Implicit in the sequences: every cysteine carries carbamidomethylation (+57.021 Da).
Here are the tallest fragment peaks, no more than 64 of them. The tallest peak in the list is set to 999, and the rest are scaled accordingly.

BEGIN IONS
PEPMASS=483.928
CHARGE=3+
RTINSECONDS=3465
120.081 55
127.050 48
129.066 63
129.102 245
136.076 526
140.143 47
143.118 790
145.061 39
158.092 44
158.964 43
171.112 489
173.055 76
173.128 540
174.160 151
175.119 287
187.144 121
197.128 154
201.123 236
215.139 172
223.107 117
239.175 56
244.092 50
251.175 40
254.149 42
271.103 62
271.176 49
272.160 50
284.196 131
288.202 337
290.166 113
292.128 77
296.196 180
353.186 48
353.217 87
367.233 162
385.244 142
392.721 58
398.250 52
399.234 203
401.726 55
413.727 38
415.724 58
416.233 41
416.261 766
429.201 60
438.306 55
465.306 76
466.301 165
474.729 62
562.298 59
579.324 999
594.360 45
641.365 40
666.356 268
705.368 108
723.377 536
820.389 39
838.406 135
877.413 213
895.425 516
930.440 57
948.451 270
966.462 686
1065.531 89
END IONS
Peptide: GLLTVAGDGSYQLR, near certain
PTMs: none; Elemental formula: C63H104N18O21; Specificity: one end was not made by the enzyme
Peak identities:
127.050  int. GS-H2O
129.066  int. AG
136.076  Y immonium
143.118  a2
145.061  int. GS
158.092  y1-NH3
171.112  b2
173.055  int. GD
173.128  int. TV-CO
175.119  y1
187.144  int. LT-CO
197.128  int. LT-H2O
201.123  int. TV
215.139  int. LT
244.092  int. AGD
254.149  int. TVA-H2O
271.176  y2-NH3
272.160  int. TVA
284.196  b3
288.202  y2
290.166  y4^2+
292.128  int. YQ
353.186  y6-H2O^2+
367.233  b4-H2O
385.244  b4
398.250  y3-H2O
399.234  y3-NH3
416.261  y3
466.301  b5-H2O
474.729  y9-H2O^2+
562.298  y4-NH3
579.324  y4
594.360  b7-H2O
666.356  y5
705.368  y6-H2O
723.377  y6
820.389  y7-H2O
838.406  y7
877.413  y8-H2O
895.425  y8
948.451  y9-H2O
966.462  y9
1065.531  y10

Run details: The peptides come from proteins digested with trypsin. Acquisition was done on Q Exactive HF.